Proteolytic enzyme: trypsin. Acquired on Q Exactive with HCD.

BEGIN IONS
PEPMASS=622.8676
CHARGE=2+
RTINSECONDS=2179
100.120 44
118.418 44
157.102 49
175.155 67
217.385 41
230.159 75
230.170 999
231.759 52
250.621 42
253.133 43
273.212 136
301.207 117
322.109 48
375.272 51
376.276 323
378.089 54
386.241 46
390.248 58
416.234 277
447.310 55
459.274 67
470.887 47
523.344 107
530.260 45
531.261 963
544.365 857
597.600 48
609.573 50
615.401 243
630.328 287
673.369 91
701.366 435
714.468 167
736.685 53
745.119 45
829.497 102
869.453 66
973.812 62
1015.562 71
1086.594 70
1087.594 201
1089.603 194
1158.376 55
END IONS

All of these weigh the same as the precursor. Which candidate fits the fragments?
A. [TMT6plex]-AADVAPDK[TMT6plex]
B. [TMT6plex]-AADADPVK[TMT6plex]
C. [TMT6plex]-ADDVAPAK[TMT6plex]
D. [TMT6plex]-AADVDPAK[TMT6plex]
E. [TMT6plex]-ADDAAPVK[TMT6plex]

C. b and y ions matched to peaks: 3 for A, 3 for B, 12 for C, 6 for D and 7 for E.

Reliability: 99%
Assignments:
376.276,y1
447.310,y2
544.365,y3
615.401,y4
714.468,y5
829.497,y6
301.207,b1
416.234,b2
531.261,b3
630.328,b4
701.366,b5
869.453,b7
273.212,a1
673.369,a5
230.170,cleaved tag